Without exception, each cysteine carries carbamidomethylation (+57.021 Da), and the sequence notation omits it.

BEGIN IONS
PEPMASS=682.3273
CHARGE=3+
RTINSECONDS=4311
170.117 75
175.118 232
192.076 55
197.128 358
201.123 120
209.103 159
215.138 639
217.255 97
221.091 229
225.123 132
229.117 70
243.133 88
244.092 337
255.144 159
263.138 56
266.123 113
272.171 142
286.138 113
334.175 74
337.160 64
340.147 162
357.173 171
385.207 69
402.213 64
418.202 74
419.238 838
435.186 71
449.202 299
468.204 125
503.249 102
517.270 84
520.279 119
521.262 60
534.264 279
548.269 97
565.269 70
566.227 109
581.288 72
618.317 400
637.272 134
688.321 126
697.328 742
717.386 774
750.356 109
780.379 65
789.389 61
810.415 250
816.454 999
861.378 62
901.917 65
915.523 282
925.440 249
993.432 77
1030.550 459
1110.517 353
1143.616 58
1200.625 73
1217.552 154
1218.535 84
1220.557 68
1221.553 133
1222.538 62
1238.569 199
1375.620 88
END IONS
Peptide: EIDQLAHQGQDIYDFPR [0.99]
Mods: none
Calculated mass: 2043.9650 Da
Matched intensity: 53%
Protein match: tRNA N6-adenosine threonylcarbamoyltransferase (tsaD, Q8DVT0)
Location: 184-200
Protein's organism: Streptococcus mutans
Order taken from the database: E1-I2, D3-Q4, L5-A6, G9-Q10
Labelled peaks:
y1 +R 175.118
y2 +P 272.171
y3 +F 419.238
y4 +D 534.264
y5 +Y 697.328
y6 +I 810.415
y7 +D 925.440
y9 +GQ 1110.517
y10 +Q 1238.569
y11++ +H 688.321
y13++ +LA 780.379
y15++ +DQ 901.917
b2 +EI 243.133
y2-NH3 255.144
y3-NH3 402.213
y10-H2O 1220.557
y10-NH3 1221.553
b2-H2O 225.123
b3-H2O 340.147
b4-H2O 468.204
b5-H2O 581.288
b7-H2O 789.389
b11-H2O 1217.552
b11-NH3 1218.535
a2 215.138
int(ID-CO) 201.123
int(AH) 209.103
int(ID) 229.117
int(DQ) 244.092
int(HQ) 266.123
int(AHQ) 337.160
int(IDQ) 357.173

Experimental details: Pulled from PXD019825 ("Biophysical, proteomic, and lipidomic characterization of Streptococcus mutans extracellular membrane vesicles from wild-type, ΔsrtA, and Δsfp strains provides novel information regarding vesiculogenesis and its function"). The sample was obtained from Streptococcus mutans serotype C. Conditions of this sample: material: cytoplasmic membrane; medium: Terleckyj defined medium; genotype: wild type. Proteolysis: trypsin. The instrument in this experiment was Q Exactive HF.